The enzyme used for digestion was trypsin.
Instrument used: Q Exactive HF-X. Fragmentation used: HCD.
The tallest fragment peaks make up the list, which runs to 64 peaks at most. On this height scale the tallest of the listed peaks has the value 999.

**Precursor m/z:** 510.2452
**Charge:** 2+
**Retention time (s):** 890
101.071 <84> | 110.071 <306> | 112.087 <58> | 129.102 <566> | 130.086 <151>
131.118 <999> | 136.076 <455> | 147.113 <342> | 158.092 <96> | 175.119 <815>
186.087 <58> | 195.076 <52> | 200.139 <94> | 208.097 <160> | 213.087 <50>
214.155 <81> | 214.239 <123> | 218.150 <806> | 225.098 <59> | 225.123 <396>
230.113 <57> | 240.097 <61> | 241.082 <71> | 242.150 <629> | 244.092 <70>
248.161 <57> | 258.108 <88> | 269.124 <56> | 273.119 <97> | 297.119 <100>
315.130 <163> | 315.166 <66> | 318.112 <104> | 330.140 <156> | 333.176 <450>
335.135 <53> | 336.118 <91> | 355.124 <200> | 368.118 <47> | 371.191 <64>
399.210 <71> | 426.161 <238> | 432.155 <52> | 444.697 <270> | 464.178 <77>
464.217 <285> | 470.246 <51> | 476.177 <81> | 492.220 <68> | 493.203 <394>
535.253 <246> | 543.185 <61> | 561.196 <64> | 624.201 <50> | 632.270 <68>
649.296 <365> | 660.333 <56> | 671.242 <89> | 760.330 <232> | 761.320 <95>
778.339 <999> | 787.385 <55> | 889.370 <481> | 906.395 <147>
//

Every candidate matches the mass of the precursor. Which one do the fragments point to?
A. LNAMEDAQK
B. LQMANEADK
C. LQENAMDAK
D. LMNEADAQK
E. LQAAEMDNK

LQENAMDAK (C). b and y ion matches: 2 for A, 5 for B, 10 for C, 2 for D and 4 for E.

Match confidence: 99%
Peaks accounted for: y1 (147.113), y2 (218.150), y3 (333.176), y4 (464.217), y5 (535.253), y6 (649.296), y7 (778.339), y8 (906.395), b2 (242.150), b3 (371.191), y1-H2O (129.102), y1-NH3 (130.086), y2-H2O (200.139), y3-H2O (315.166), y6-NH3 (632.270), y7-H2O (760.330), y8-NH3 (889.370), y8-H2O²⁺ (444.697), b2-NH3 (225.123), a2 (214.155), int(NA-CO) (158.092), int(NA) (186.087), int(QE-CO) (230.113), int(QE-H2O) (240.097), int(EN) (244.092), int(QE) (258.108), int(ENA-H2O) (297.119), int(ENA) (315.130), int(AMD) (318.112), int(NAMD) (432.155), Imm-Q (101.071)